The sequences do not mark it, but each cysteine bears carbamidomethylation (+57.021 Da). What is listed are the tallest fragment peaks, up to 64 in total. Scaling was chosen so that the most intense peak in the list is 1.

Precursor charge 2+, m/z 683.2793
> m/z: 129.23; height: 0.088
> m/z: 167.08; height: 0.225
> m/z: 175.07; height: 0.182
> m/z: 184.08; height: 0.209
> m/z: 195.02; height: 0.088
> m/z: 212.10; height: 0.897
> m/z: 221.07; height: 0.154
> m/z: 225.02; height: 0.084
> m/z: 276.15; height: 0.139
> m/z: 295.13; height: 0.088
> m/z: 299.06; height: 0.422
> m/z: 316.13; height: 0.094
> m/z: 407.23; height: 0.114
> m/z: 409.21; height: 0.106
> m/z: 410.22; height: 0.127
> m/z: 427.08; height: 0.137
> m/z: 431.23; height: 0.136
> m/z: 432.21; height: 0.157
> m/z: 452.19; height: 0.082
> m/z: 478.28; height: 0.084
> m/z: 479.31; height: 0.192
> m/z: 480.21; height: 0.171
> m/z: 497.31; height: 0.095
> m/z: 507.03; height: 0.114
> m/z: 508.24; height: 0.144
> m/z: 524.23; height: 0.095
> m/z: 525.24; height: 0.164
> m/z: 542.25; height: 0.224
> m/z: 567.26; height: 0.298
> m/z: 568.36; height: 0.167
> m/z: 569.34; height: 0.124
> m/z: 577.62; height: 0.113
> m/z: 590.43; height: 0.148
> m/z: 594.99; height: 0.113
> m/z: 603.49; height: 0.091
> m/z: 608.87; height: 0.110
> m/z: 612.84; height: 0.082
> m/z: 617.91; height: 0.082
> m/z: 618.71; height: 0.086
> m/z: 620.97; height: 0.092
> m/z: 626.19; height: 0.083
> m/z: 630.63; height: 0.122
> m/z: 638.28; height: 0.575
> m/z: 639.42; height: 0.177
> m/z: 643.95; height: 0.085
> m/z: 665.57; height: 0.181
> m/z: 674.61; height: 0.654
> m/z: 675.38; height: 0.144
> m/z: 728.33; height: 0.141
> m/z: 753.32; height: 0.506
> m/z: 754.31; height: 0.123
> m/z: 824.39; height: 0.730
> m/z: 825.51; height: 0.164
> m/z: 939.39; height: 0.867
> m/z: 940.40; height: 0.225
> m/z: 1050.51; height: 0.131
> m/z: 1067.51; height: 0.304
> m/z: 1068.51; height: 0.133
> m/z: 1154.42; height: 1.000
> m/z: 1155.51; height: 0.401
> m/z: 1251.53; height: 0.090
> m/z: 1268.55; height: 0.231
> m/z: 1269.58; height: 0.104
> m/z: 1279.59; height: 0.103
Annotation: 175.07 = y1, 276.15 = y2, 407.23 = y3, 567.26 = y4, 638.28 = y5, 753.32 = y6, 824.39 = y7, 939.39 = y8, 1067.51 = y9, 1154.42 = y10, 1268.55 = y11, 212.10 = b2, 299.06 = b3, 427.08 = b4, 542.25 = b5, 728.33 = b7, 1251.53 = y11-17, 195.02 = b2-17, 409.21 = b4-18, 410.22 = b4-17, 524.23 = b5-18, 525.24 = b5-17, 184.08 = a2, 674.61 = p-18(2+), 639.42 = y5 isotope, 754.31 = y6 isotope, 825.51 = y7 isotope, 940.40 = y8 isotope, 1068.51 = y9 isotope, 1155.51 = y10 isotope, 1269.58 = y11 isotope
Possible sequences:
#1 PNSQDADACMTR (prob. 99%)
Calculated monoisotopic mass: 1364.5449 Da
Share of listed intensity explained: 71%
Cleavages seen: 11 of 11
Taxon: Methylorubrum extorquens
Precursor neutral mass: 1364.544 Da
Specificity: one end was not made by the enzyme
Order not shown by the fragments: none

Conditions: Source species: Methylorubrum extorquens PA1. Recorded for this sample: strain: PA1; material: bacterial cells. Proteins were cut into peptides with trypsin. Spectra were recorded on Orbitrap Fusion using HCD fragmentation. Expect fragment mass errors of up to 0.5 m/z.